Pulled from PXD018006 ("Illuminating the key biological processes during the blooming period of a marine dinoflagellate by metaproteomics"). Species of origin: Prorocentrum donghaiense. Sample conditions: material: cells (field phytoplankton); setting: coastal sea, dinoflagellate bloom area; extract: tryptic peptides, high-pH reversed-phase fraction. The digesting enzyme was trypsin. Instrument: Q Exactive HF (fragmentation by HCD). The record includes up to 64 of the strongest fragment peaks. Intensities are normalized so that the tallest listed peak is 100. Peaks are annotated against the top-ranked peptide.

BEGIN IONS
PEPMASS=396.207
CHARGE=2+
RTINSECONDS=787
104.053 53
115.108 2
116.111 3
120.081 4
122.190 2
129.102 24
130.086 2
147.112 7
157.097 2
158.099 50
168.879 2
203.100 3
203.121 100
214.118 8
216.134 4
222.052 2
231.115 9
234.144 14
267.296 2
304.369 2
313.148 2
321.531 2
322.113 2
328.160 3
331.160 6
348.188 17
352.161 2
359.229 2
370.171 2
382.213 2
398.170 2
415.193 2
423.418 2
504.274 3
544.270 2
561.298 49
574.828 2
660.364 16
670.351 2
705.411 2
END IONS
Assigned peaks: {"104.053": "imm. M", "129.102": "y1-H2O", "130.086": "y1-NH3", "147.112": "y1", "157.097": "int. VG", "203.121": "a2", "214.118": "int. VN", "216.134": "y2-H2O", "231.115": "b2", "234.144": "y2", "328.160": "int. GGVN", "331.160": "y3-NH3", "348.188": "y3", "504.274": "y5", "544.270": "y6-NH3", "561.298": "y6", "660.364": "y7"}
Top candidate: MVGGVNSK
Conf.: 99%
Mods: none
Chemical formula: C32H58N10O11S
Monoisotopic mass: 790.4007 Da
Explained intensity: 77%
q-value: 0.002
Protein: CoA-binding domain-containing protein (PCOR1329_LOCUS10561, A0ABN9QFB8)
Order not shown by the fragments: G4-V5